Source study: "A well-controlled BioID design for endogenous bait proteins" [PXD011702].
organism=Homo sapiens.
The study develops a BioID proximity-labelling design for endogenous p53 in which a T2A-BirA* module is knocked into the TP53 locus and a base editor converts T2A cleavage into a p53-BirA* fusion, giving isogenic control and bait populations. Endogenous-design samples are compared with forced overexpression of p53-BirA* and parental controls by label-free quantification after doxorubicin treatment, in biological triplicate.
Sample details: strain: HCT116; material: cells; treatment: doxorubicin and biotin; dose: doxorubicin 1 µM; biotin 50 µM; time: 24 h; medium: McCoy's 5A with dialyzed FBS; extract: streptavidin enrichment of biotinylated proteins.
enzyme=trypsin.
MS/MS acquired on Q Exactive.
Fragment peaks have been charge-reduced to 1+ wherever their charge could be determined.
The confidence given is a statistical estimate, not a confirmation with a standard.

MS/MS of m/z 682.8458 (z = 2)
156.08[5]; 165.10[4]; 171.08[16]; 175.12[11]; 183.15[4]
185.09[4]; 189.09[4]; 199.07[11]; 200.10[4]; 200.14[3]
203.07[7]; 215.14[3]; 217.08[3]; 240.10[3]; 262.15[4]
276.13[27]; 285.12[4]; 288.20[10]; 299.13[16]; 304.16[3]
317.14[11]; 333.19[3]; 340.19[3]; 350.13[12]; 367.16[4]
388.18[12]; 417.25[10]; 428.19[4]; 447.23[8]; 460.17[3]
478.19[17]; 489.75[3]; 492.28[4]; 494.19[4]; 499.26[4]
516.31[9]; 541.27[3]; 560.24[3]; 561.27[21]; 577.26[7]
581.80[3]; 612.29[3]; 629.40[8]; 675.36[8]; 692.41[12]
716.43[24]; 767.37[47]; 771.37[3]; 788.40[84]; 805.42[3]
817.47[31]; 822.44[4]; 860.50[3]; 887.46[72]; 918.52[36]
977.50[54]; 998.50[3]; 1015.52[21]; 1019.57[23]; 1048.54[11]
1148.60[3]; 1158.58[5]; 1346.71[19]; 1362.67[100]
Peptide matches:
#1 STQAPLPEISNAH | confident
PTMs: none
Calculated monoisotopic mass: 1363.6732 Da
Precursor mass error: +2.8 ppm
Matched intensity: 22%
Backbone bonds with an ion: 7 of 12
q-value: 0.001
Protein match: Myocardin-related transcription factor B (MRTFB, Q9ULH7)
Species: Homo sapiens
Observed mass: 1363.677 Da
Explained peaks: y1 156.08 | b2-H2O 171.08 | b2 189.09 | b3-H2O 299.13 | b3 317.14 | int(LPE) 340.19 | b4 388.18 | y4 428.19 | y5 541.27 | int(PEISNA) 612.29 | y7 767.37 | y9 977.50 | y10 1048.54 | y11-H2O 1158.58